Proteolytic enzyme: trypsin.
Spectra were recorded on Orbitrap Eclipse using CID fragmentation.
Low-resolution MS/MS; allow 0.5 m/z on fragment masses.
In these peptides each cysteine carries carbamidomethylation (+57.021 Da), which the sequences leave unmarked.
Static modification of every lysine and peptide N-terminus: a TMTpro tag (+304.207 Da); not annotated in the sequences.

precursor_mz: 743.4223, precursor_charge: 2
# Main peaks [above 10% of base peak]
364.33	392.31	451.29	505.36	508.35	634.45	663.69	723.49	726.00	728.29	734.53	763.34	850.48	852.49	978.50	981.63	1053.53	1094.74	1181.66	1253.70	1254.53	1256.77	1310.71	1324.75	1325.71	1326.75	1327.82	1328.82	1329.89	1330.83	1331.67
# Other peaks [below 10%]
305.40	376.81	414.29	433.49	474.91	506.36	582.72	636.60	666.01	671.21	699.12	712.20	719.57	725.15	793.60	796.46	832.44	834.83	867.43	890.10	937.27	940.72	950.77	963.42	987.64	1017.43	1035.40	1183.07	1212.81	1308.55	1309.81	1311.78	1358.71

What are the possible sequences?
SLEESQGK
Confidence: 0.99

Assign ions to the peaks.
mz,ion
852.49,y5
723.49,y4
508.35,y2
634.45,b3
734.53,parent-H2O(2+)
1094.74,y7
850.48,b5
763.34,b4
978.50,b6
451.29,y1
392.31,b1
364.33,a1
505.36,b2
981.63,y6
636.60,y3
1035.40,b7
506.36,b2 13C
1017.43,b7-H2O
832.44,b5-H2O

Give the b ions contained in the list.
b1, b2, b3, b4, b5, b6 and b7.

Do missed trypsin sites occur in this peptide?
There are none.

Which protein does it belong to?
Hyaluronan mediated motility receptor (HMMR, O75330), residues 201 to 208.